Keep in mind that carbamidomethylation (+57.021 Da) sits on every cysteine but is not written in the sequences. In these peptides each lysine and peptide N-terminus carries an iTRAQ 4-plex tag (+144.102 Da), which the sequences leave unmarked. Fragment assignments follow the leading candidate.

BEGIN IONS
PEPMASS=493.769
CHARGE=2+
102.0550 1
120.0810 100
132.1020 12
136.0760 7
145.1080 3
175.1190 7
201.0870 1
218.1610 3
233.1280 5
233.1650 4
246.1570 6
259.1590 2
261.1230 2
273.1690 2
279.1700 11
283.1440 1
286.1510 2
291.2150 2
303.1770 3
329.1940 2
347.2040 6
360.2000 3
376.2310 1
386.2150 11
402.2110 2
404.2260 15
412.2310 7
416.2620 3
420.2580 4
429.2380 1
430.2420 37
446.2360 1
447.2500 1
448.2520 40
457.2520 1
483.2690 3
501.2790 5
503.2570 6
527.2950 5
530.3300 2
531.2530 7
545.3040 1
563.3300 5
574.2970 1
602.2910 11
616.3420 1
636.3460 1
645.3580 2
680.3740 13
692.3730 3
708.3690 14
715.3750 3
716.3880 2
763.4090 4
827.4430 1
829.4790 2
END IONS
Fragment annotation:
- 132.10: y1 +L
- 279.17: y2 +F
- 246.16: b1 +T
- 347.20: b2 +T
- 448.25: b3 +T
- 545.30: b4 +P
- 708.37: b5 +Y
- 329.19: b2-18
- 430.24: b3-18
- 527.30: b4-18
- 218.16: a1
- 420.26: a3
- 680.37: a5
- 233.13: int. PY-28
- 261.12: int. PY
- 120.08: immonium F
- 136.08: immonium Y
- 145.11: cleaved tag
Likeliest peptide: TTTPYFL, very strong, 99%
Mods: only the fixed ones
Elemental formula: C45[13C]3H71N8[15N]O13
Calculated mass: 985.5242 Da
Matched intensity: 68%
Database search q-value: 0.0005
Species: Mus musculus
Residues whose order the peaks leave open: none

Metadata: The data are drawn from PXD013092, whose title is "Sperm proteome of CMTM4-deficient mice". The sample originates from Mus musculus. Sample conditions: material: sperm; itraq mix: Cmtm4 knockout and wild type. Protease for the digest: trypsin. Measured on Q Exactive.